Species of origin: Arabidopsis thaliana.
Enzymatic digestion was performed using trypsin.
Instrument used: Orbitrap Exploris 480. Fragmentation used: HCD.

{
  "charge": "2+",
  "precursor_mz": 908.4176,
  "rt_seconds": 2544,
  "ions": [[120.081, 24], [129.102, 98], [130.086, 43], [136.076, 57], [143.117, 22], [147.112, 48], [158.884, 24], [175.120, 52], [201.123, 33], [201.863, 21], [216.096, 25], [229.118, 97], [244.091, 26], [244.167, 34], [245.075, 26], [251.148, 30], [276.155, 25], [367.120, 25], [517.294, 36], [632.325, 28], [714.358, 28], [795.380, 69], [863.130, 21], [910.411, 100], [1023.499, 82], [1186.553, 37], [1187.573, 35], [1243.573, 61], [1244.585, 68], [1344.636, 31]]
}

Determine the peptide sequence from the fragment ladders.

Given a precursor m/z of 908.4176 and a charge of 2+, the neutral mass equals 1814.821 Da.

y ions in order from the C-terminus, measured from water plus a proton (19.018):
y1 147.112: +128.094 = K
y2 276.155: +129.043 = E
y4 517.294: +241.139 = a gap, perhaps L/I + Q
y5 632.325: +115.031 = D
y6 795.380: +163.055 = Y
y7 910.411: +115.031 = D
y8 1023.499: +113.088 = L/I
y9 1186.553: +163.054 = Y
y10 1243.573: +57.020 = G
y11 1344.636: +101.063 = T
Mass difference, last y ion to MH+: 471.19 = a gap, not read here

Together the steps give [471.19 Da]TGYLDYD[241.139 Da]EK, with each open stretch written as its mass. Each L may be isoleucine.

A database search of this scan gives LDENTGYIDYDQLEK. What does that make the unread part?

LDEN weighs 471.197, for the gap of 471.19.
QL weighs 241.143, for the gap of 241.139.
The peptide's calculated mass is 1814.821 Da.

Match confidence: near certain, 99%
Identified fragments:
129.10: y1-H2O
130.09: y1-NH3
136.08: imm(Y)
147.11: y1
201.12: a2
216.10: int. NT
229.12: b2
244.09: int. EN
245.08: int. DE
276.16: y2
517.29: y4
632.33: y5
795.38: y6
910.41: y7
1023.50: y8
1186.55: y9
1243.57: y10
1244.59: y10 13C
1344.64: y11